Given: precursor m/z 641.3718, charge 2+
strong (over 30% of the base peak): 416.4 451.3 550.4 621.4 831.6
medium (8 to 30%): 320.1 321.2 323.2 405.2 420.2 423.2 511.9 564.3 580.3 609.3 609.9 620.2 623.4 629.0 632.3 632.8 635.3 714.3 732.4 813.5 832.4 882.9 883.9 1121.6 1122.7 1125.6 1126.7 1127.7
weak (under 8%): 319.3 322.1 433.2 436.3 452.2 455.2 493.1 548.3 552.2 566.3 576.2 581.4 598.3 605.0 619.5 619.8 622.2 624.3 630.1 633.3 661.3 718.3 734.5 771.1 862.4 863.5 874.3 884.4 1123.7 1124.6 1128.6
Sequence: ETGYPLAVK[TMTpro] [confident, 98%]
Modified residues: a TMTpro tag on K9 | Elemental formula: C53[13C]7H97N11[15N]2O17 | Intensity explained: 52% | Cleavages seen: 4 of 8 | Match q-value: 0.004 | From protein: Ubiquitin carboxyl-terminal hydrolase 5 (USP5, P45974) | Stretches of unproven order: E1-Y4, V8-K9
Fragment ions: 831.6 = y5, 451.3 = y1 or b4, 416.4 = y5++, 550.4 = y2, 621.4 = y3, 832.4 = y5 isotope, 632.3 = p-H2O++, 714.3 = b7-H2O, 732.4 = b7, 813.5 = b8-H2O, 423.2 = a4, 433.2 = b4-H2O, 622.2 = y3 isotope, 734.5 = y4, 661.3 = b6, 548.3 = b5

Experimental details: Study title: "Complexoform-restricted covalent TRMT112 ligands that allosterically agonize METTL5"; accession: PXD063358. Sample source (organism): Homo sapiens. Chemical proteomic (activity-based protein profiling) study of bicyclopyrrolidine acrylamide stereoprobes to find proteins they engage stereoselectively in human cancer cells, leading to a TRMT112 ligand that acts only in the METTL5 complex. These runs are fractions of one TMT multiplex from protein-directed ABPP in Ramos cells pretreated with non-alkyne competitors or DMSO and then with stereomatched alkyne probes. The sample: strain: Ramos; material: cells; extract: streptavidin enrichment of probe-labelled proteins (protein-directed ABPP); method: TMT multiplex, MS3, Orbitrap; multiplexed conditions: DMSO or competitors FWG-1A, FWG-1B, FWG-2A, FWG-2B (50 µM, 3 h) followed by alkyne probes FWG-3A, FWG-3B, FWG-4A, FWG-4B (10 µM, 1 h); fraction: 06. The enzyme used for digestion was trypsin. Fragmentation | CID. Fragment m/z values are accurate only to about 0.5.